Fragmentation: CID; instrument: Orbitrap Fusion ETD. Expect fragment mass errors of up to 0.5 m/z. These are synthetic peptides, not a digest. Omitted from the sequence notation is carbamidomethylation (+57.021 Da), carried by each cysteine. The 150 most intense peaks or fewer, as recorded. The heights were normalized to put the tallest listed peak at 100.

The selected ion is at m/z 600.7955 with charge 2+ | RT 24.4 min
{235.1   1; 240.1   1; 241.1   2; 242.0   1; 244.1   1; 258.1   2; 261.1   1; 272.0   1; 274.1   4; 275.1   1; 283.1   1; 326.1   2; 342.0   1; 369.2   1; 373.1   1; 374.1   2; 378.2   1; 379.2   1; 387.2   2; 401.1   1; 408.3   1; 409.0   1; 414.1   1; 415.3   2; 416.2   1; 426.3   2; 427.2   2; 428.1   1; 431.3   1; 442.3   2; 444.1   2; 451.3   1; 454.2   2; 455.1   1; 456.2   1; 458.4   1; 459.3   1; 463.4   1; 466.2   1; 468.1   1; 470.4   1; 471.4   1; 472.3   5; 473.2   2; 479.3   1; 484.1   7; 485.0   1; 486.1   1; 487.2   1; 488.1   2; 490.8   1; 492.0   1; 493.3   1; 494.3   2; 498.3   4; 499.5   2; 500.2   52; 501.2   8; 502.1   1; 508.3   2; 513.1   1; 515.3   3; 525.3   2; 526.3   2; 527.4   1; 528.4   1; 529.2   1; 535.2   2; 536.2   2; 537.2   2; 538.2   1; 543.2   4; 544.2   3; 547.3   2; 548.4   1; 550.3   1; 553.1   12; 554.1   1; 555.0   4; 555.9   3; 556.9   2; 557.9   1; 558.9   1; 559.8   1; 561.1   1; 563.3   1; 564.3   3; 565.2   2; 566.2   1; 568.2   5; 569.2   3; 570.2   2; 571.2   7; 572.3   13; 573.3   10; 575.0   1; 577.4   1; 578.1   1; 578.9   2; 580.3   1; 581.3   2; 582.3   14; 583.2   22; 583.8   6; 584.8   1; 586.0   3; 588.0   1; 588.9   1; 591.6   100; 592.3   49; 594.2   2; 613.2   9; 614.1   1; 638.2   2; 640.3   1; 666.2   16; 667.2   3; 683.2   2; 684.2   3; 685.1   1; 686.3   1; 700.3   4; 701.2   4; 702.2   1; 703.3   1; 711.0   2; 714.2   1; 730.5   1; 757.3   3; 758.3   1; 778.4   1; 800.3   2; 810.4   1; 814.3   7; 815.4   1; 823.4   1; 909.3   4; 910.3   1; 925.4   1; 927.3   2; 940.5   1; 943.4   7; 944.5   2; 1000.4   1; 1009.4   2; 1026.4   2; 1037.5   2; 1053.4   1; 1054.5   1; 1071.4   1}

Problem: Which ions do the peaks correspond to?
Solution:
258.1  b2
274.1  y2
472.3  y9^2
484.1  b5-17
485.0  b5-17 isotope
500.2  y4
571.2  b6-17
591.6  prec-18^2
613.2  y5
614.1  y5 isotope
683.2  b7-18
684.2  b7-17
685.1  b7-17 isotope
700.3  y6
701.2  b7
702.2  b7 isotope
757.3  y7
758.3  y7 isotope
814.3  y8
815.4  y8 isotope
909.3  b9-18
943.4  y9
944.5  y9 isotope

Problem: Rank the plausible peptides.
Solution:
  QEEGGSLPEVR | 99%

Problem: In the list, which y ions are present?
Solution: y2, y4, y5, y6, y7, y8 and y9.

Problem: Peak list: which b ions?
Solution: b2 and b7.

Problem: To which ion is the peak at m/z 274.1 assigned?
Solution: The signal at m/z 274.1 corresponds to y2, namely the last 2 residues (VR), charge 1+.

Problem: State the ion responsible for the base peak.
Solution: Identity of m/z 591.6: prec-18^2 - the whole peptide after loss of water.